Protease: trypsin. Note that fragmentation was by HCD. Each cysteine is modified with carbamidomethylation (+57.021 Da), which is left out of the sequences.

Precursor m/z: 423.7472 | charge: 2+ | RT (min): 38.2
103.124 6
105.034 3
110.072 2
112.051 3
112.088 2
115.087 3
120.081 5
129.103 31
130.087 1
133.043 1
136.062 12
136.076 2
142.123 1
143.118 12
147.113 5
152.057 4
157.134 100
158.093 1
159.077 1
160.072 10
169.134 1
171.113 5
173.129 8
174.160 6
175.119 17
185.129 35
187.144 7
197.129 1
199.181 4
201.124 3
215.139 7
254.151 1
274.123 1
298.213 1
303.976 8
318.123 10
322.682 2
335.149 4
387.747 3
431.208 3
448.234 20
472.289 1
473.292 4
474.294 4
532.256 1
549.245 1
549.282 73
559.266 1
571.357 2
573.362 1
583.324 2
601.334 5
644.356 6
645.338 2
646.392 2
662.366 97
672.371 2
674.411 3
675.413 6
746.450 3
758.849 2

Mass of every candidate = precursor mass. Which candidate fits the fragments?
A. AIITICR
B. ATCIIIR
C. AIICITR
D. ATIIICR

The answer is A, AIITICR. The counts of b and y ions that match are 8 for A, 3 for B, 6 for C and 5 for D.

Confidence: secure
Fragment annotation:
ion	m/z
y1	175.119
y2	335.149
y3	448.234
y4	549.282
y5	662.366
b2	185.129
b3	298.213
b6	672.371
y1-NH3	158.093
y2-NH3	318.123
y3-NH3	431.208
y4-NH3	532.256
y5-H2O	644.356
y5-NH3	645.338
y5-H2O^2+	322.682
a2	157.134
int IT-CO	187.144
int IT-H2O	197.129
int IT	215.139
int IC	274.123
R-NH3 immonium	112.088
C(cam) immonium	133.043